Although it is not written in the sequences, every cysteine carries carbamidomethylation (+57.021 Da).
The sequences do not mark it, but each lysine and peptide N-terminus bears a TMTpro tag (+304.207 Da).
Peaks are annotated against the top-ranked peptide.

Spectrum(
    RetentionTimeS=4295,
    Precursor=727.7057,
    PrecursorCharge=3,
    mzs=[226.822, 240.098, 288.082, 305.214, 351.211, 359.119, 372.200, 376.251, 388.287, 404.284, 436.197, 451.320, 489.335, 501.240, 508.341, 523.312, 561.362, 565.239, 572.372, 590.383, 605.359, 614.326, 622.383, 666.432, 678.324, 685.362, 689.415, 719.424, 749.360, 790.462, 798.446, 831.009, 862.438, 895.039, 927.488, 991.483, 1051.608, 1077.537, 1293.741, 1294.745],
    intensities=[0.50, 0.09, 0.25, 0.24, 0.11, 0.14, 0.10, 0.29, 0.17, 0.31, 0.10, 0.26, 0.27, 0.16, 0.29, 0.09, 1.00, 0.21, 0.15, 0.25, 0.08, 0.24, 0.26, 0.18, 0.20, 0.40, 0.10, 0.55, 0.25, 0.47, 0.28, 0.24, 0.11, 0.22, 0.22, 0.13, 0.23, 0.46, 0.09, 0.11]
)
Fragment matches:
y3 +NM[Oxidation]R	436.197
y4 +E	565.239
y5 +I	678.324
y6 +A	749.360
y7 +L	862.438
y8 +E	991.483
b1 +A	376.251
b2 +L	489.335
b3 +T	590.383
b4 +E	719.424
b5 +A	790.462
b8 +N[Deamidated]GD	1077.537
y3-CH4SO	372.200
y4-CH4SO	501.240
y5-CH4SO	614.326
y6-CH4SO	685.362
y7-CH4SO	798.446
y8-CH4SO	927.488
b3-H2O	572.372
int. N[Deamidated]GD	288.082
int. AN[Deamidated]GD	359.119
intact tag	305.214
Peptide call: ALTEAN[Deamidated]GDIELAIENM[Oxidation]R
Chance of being right: 90%
Also possible: none in contention
Precursor mass error: -0.1 ppm; Matched intensity: 56%; Bond coverage: 12 of 16; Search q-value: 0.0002; Observed mass: 2180.095 Da; Residues whose order the peaks leave open: N6-D8, N15-R17

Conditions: The proteins underwent trypsin digestion. For these measurements the instrument was Orbitrap Fusion Lumos.